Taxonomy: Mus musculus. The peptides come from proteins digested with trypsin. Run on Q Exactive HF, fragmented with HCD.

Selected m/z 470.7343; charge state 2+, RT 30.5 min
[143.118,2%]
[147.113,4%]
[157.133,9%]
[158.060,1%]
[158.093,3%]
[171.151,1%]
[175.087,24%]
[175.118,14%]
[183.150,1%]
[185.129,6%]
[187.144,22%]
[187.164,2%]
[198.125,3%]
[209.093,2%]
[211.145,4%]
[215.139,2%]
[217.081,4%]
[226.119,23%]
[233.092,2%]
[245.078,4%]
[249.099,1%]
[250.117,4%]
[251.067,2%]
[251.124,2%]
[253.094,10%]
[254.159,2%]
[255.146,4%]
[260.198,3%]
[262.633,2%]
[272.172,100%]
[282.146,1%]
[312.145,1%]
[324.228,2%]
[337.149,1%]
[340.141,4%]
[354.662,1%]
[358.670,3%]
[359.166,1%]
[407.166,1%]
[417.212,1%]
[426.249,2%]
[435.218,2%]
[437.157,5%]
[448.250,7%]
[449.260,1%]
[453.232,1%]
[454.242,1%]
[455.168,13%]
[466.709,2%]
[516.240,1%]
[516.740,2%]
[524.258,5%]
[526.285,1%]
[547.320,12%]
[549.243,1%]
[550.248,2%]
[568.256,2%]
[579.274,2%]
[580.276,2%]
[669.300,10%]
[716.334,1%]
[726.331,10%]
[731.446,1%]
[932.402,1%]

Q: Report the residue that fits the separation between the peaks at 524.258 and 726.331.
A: Peak-to-peak difference 202.073; matches tryptophan (W) with oxidation, residue mass 202.074.

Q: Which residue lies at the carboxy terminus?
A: The residue is arginine (R).

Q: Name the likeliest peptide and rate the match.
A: TLW[Oxidation]HDPR
Estimated probability: 90%
Runners-up: none close

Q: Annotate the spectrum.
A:
158.093  y1-17
175.118  y1
187.144  a2
215.139  b2
253.094  HD internal
254.159  y2-18
255.146  y2-17
262.633  y4^2
272.172  y2
312.145  W[Oxidation]H-28 internal
340.141  W[Oxidation]H internal
354.662  y5-18^2
417.212  b3
455.168  W[Oxidation]HD internal
524.258  y4
568.256  LW[Oxidation]HD internal
669.300  b5
726.331  y5

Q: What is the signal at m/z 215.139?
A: For m/z 215.139, the assignment is b2: the first 2 residues (TL), charge 1+.

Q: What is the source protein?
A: Thrombospondin-1 (Thbs1, P35441), residues 1092 to 1098.

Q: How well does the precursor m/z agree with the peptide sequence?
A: Against the calculated m/z of 470.7354, the error is -2.4 ppm.

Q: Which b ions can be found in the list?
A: b2, b3 and b5.